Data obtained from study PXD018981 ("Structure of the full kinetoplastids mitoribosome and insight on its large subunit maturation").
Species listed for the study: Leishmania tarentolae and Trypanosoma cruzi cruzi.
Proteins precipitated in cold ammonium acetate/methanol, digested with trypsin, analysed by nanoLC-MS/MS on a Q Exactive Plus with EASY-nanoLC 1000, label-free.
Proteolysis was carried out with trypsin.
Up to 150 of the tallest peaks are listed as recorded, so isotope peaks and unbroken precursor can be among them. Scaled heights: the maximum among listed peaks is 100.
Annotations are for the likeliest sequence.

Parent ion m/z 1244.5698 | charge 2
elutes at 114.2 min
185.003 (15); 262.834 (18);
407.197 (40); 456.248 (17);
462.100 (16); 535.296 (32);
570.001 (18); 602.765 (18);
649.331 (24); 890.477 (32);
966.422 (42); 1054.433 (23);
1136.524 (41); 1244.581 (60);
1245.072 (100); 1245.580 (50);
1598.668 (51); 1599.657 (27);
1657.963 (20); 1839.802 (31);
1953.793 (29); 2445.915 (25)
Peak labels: 407.197: y3 +MEK, 535.296: y4 +K, 649.331: y5 +N, 890.477: y7 +QL, 966.422: b8, 1136.524: b10 +GI, 1598.668: b14, 1839.802: b16 +QL
Sequence: MREFMAAEGIMSEDQLNKMEK
Confidence: 0.90
Molecular formula: C103H170N28O35S4; Taxon: Leishmania tarentolae; Precursor neutral mass: 2487.125 Da; Stretches of unproven order: M1-E8, G9-I10, M11-D14, Q15-L16, M19-K21